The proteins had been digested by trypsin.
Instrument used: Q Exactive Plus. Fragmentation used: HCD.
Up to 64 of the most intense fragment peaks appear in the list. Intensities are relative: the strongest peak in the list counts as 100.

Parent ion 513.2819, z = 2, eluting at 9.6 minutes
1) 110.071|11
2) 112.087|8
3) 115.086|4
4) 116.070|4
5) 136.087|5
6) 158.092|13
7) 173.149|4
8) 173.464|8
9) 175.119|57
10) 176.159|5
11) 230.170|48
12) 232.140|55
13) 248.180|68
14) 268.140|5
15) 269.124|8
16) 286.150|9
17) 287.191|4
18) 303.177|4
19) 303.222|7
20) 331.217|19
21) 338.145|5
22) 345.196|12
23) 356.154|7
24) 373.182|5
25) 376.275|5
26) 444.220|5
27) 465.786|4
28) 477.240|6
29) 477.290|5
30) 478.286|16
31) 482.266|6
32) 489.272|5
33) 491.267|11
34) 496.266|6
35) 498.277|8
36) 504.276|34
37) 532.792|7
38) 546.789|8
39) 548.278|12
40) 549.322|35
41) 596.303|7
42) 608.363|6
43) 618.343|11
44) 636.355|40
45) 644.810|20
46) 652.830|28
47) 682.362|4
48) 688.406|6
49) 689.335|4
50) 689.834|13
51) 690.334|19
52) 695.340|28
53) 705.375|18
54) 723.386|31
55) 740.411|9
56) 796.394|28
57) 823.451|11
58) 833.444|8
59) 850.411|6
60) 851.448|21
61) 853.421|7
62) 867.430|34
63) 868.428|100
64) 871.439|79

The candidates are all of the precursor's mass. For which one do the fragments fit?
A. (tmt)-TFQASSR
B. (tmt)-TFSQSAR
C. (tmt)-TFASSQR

Final answer: C, (tmt)-TFASSQR. b and y ions that find a matching peak: 6 for A, 6 for B and 11 for C.

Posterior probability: 99%
Fragment annotation: imm(R-NH3) 112.087, y_1-NH3 158.092, y_1 175.119, cleaved tag 230.170, y_2-NH3 286.150, y_2 303.177, a_1 303.222, b_1 331.217, y_3-NH3 373.182, y_4 477.240, b_2 478.286, precursor-H2O++ 504.276, y_5 548.278, b_3 549.322, a_4 608.363, b_4-H2O 618.343, b_4 636.355, y_6 695.340, b_5-H2O 705.375, b_5 723.386, a_6 823.451, b_6 851.448